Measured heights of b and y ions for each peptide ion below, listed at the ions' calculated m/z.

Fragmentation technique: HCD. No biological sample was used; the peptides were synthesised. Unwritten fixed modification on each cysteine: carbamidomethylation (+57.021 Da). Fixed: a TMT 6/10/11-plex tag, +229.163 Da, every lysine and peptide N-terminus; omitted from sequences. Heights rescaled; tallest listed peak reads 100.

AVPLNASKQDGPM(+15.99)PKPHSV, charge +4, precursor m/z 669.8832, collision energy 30
> {301.207, 8} = b1
> {342.177, 3} = y3
> {400.276, 18} = b2
> {439.230, 33} = y4
> {447.274, 18} = y6^2+
> {569.318, 5} = y8^2+
> {597.829, 56} = y9^2+
> {610.413, 5} = b4
> {620.395, 15} = b8^2+
> {684.424, 5} = b9^2+
> {724.456, 5} = b5
> {741.938, 100} = b10^2+
> {746.768, 72} = b15^3+
> {759.752, 5} = y17^3+
> {770.448, 23} = b11^2+
> {795.493, 3} = b6
> {824.805, 3} = b17^3+
> {892.492, 10} = b13^2+
> {893.541, 23} = y6

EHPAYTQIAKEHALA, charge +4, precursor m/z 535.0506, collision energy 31
> {203.139, 4} = y2
> {248.639, 9} = b2^2+
> {297.166, 11} = b3^2+
> {332.684, 31} = b4^2+
> {359.213, 14} = b1
> {411.235, 5} = y4
> {414.216, 11} = b5^2+
> {464.740, 6} = b6^2+
> {496.272, 100} = b2
> {528.769, 18} = b7^2+
> {533.308, 12} = b10^3+
> {541.332, 7} = y8^2+
> {547.977, 30} = y13^3+
> {576.322, 33} = b11^3+
> {585.311, 11} = b8^2+
> {605.361, 5} = y9^2+
> {622.009, 10} = b12^3+
> {645.688, 5} = b13^3+
> {655.885, 12} = y10^2+
> {664.362, 5} = b4
> {737.417, 28} = y11^2+
> {772.935, 8} = y12^2+
> {799.459, 3} = b10^2+
> {821.462, 5} = y13^2+
> {827.425, 3} = b5
> {863.980, 5} = b11^2+
> {897.536, 4} = y6
> {968.573, 4} = y7

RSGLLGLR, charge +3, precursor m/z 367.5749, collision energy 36
> {175.119, 88} = y1
> {193.639, 23} = b1^2+
> {229.658, 4} = y4^2+
> {237.155, 4} = b2^2+
> {265.666, 14} = b3^2+
> {288.203, 9} = y2
> {322.208, 19} = b4^2+
> {345.224, 100} = y3
> {378.750, 18} = b5^2+
> {386.271, 2} = b1
> {407.261, 62} = b6^2+
> {458.309, 74} = y4
> {463.803, 10} = b7^2+
> {473.303, 16} = b2
> {530.325, 4} = b3
> {571.393, 9} = y5
> {628.414, 16} = y6
> {643.409, 10} = b4
> {715.446, 25} = y7
> {756.493, 3} = b5
> {813.514, 17} = b6

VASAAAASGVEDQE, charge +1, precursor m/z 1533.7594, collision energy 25
> {329.239, 12} = b1
> {400.276, 13} = b2
> {487.308, 15} = b3
> {558.345, 34} = b4
> {629.382, 46} = b5
> {700.419, 81} = b6
> {763.310, 10} = y7
> {771.456, 100} = b7
> {834.348, 9} = y8
> {858.488, 55} = b8
> {915.510, 20} = b9
> {1014.578, 76} = b10
> {1134.491, 9} = y12
> {1143.621, 44} = b11
> {1205.528, 12} = y13
> {1258.648, 75} = b12
> {1386.706, 30} = b13

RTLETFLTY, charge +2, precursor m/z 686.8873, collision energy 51
> {182.081, 97} = y1
> {283.129, 22} = y2
> {365.226, 78} = b4^2+
> {386.271, 40} = b1
> {415.750, 16} = b5^2+
> {487.319, 14} = b2
> {489.285, 6} = b6^2+
> {600.403, 20} = b3
> {729.446, 100} = b4
> {830.493, 30} = b5
> {977.562, 7} = b6

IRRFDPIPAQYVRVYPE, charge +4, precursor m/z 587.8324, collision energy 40
> {148.060, 1} = y1
> {245.113, 29} = y2
> {306.522, 14} = b5^3+
> {328.232, 3} = b3^2+
> {338.873, 4} = b6^3+
> {376.568, 4} = b7^3+
> {401.766, 3} = b4^2+
> {408.177, 1} = y3
> {408.919, 3} = b8^3+
> {432.598, 2} = b9^3+
> {459.280, 100} = b5^2+
> {475.284, 1} = b10^3+
> {507.806, 4} = b6^2+
> {564.348, 8} = b7^2+
> {612.874, 2} = b8^2+
> {614.695, 10} = b13^3+
> {647.718, 3} = b14^3+
> {648.393, 6} = b9^2+
> {663.346, 2} = y5
> {712.422, 5} = b10^2+
> {762.414, 5} = y6
> {793.954, 1} = b11^2+
> {843.488, 1} = b12^2+
> {917.552, 2} = b5
> {925.478, 9} = y7
> {1053.536, 2} = y8

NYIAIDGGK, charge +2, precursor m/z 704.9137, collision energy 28
> {344.213, 17} = b1
> {376.276, 9} = y1
> {433.297, 6} = y2
> {490.319, 100} = y3
> {507.276, 29} = b2
> {605.346, 65} = y4
> {620.361, 41} = b3
> {691.398, 39} = b4
> {718.430, 22} = y5
> {789.467, 36} = y6
> {804.482, 40} = b5
> {902.551, 15} = y7
> {919.509, 62} = b6
> {1065.614, 10} = y8

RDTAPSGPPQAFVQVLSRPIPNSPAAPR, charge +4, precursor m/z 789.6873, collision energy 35
> {175.119, 8} = y1
> {251.153, 10} = b2^2+
> {272.172, 8} = y2
> {301.677, 2} = b3^2+
> {337.195, 10} = b4^2+
> {385.722, 5} = b5^2+
> {429.238, 8} = b6^2+
> {457.748, 38} = b7^2+
> {501.298, 2} = b2
> {506.275, 55} = b8^2+
> {511.299, 5} = y5
> {554.801, 10} = b9^2+
> {598.331, 2} = y6
> {602.346, 2} = b3
> {618.830, 40} = b10^2+
> {631.852, 8} = y12^2+
> {654.349, 35} = b11^2+
> {673.383, 12} = b4
> {688.394, 12} = y13^2+
> {713.062, 8} = b18^3+
> {715.736, 5} = y20^3+
> {727.883, 25} = b12^2+
> {737.928, 18} = y14^2+
> {748.087, 30} = y21^3+
> {777.417, 12} = b13^2+
> {783.108, 5} = b20^3+
> {801.957, 35} = y15^2+
> {809.426, 18} = y8
> {828.455, 2} = y24^3+
> {841.447, 12} = b14^2+
> {851.492, 32} = y16^2+
> {857.468, 8} = b6
> {882.484, 2} = b23^3+
> {890.981, 5} = b15^2+
> {914.489, 45} = b7
> {925.026, 45} = y17^2+
> {947.523, 2} = b16^2+
> {960.544, 45} = y18^2+
> {994.543, 2} = b27^3+
> {1019.563, 22} = y10
> {1024.574, 25} = y19^2+
> {1073.100, 100} = y20^2+
> {1121.626, 10} = y21^2+
> {1150.137, 5} = y22^2+
> {1193.653, 5} = y23^2+
> {1242.180, 5} = y24^2+
> {1307.691, 2} = b11
> {1328.222, 2} = y26^2+

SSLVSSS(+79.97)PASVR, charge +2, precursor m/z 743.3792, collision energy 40
> {175.119, 87} = y1
> {274.187, 12} = y2
> {317.202, 28} = b1
> {361.219, 14} = y3
> {404.234, 44} = b2
> {432.257, 3} = y4
> {517.318, 58} = b3
> {529.309, 87} = y5
> {616.387, 58} = b4
> {703.419, 100} = b5
> {790.451, 5} = b6

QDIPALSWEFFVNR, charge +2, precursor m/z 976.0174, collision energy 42
> {175.119, 14} = y1
> {289.162, 4} = y2
> {358.229, 17} = b1
> {388.230, 3} = y3
> {473.256, 100} = b2
> {535.299, 4} = y4
> {586.340, 18} = b3
> {682.367, 10} = y5
> {683.393, 3} = b4
> {754.430, 9} = b5
> {811.410, 1} = y6
> {867.514, 6} = b6
> {954.546, 5} = b7
> {997.489, 2} = y7
> {1084.521, 2} = y8
> {1140.625, 1} = b8
> {1268.642, 1} = y10
> {1269.668, 2} = b9
> {1365.695, 10} = y11
> {1478.779, 4} = y12

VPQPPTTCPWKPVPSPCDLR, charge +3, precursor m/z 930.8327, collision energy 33
> {175.119, 9} = y1
> {288.203, 63} = y2
> {329.239, 100} = b1
> {426.291, 2} = b2
> {554.350, 19} = b3
> {660.313, 3} = y5
> {699.392, 3} = y10^2+
> {840.958, 7} = y12^2+
> {844.398, 11} = y7
> {875.989, 15} = b11^2+
> {920.974, 2} = y13^2+
> {971.497, 1} = y14^2+
> {974.050, 4} = b13^2+
> {1040.519, 23} = y9
> {1070.548, 3} = y16^2+
> {1110.582, 4} = b8
> {1119.074, 27} = y17^2+
> {1231.630, 13} = y19^2+
> {1252.148, 4} = b18^2+
> {1397.777, 1} = y10
> {1680.909, 1} = y12